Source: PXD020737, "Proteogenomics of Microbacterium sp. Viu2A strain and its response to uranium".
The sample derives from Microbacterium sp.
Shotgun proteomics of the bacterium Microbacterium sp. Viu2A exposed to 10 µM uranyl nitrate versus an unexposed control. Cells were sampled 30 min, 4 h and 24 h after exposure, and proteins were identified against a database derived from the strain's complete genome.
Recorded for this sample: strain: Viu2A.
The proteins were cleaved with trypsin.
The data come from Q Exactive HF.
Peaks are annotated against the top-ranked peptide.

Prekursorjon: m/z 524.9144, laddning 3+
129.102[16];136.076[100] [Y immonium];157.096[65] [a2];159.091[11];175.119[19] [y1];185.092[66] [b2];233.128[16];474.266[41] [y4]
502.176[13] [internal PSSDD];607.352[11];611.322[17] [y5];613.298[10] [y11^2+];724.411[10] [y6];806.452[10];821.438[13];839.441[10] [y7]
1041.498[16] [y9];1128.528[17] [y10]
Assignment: SPYPSSDDIHAVER
Est. probability: 0.99
Precursor mass error: -0.1 ppm
Intensity explained: 83%
Backbone bonds with an ion: 9 of 13
Neutral mass: 1571.721 Da
Residues the ladder does not order: S1-P2, S6-D7, A11-E13